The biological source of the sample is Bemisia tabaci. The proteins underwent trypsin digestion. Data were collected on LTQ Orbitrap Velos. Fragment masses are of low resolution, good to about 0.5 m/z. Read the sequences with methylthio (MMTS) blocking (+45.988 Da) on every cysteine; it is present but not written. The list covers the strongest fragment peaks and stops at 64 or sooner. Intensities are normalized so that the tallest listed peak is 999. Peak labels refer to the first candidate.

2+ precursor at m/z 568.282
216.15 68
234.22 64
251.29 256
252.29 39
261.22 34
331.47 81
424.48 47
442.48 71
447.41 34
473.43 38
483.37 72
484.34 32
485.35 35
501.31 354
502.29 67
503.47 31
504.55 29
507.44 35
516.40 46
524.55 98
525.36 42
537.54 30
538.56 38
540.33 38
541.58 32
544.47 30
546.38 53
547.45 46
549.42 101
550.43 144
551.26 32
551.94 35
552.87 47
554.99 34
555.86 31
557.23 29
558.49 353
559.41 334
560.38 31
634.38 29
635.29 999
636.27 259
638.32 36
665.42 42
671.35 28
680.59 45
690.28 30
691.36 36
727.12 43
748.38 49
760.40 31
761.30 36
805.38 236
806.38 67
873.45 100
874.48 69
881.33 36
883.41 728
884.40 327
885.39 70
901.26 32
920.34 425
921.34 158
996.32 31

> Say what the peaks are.
635.29 y5
748.38 y6
805.38 y7
920.34 y8
216.15 b2
501.31 b5
251.29 b5++
502.29 b5 iso1
636.27 y5 iso1
806.38 y7 iso1
921.34 y8 iso1

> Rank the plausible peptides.
SKDGLPLTCR
Reliability: 99%
Lower-ranked matches: none

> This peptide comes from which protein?
1-Cys peroxiredoxin (BEMITA_LOCUS11202, A0A9P0AJ89), residues 119 to 128.

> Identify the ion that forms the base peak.
The identity of the m/z 635.29 peak is y5: the last 5 residues (PLTCR), charge 1+.

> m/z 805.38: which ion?
m/z 805.38 corresponds to y7, i.e. the last 7 residues (GLPLTCR), charge 1+.